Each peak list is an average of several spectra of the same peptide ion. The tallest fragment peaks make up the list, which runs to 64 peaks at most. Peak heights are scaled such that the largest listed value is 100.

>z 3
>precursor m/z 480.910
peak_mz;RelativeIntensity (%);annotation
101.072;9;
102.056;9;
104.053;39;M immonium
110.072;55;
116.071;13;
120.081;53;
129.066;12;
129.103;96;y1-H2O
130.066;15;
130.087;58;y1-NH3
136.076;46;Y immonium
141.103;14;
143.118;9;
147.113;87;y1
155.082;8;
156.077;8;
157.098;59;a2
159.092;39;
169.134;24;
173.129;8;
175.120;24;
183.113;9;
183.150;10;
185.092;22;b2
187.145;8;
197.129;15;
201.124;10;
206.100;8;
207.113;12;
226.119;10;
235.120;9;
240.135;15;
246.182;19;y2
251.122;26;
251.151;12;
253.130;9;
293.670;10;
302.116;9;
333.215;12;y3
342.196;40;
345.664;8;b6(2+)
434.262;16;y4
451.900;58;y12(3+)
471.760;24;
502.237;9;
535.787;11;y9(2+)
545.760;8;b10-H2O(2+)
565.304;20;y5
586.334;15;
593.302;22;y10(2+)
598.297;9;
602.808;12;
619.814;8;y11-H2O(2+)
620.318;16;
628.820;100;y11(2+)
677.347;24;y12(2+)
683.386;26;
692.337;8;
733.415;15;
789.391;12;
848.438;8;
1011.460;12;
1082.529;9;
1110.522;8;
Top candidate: SPADRYSVMTSVK [confident]
Intensity explained: 51%
Protein match: Periplasmic beta-glucosidase (bglX, P33363)
Taxon: Escherichia coli
Stretches of unproven order: R5-Y6, S7-V8

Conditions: The sample is from Escherichia coli. Ion dissociation was performed by HCD.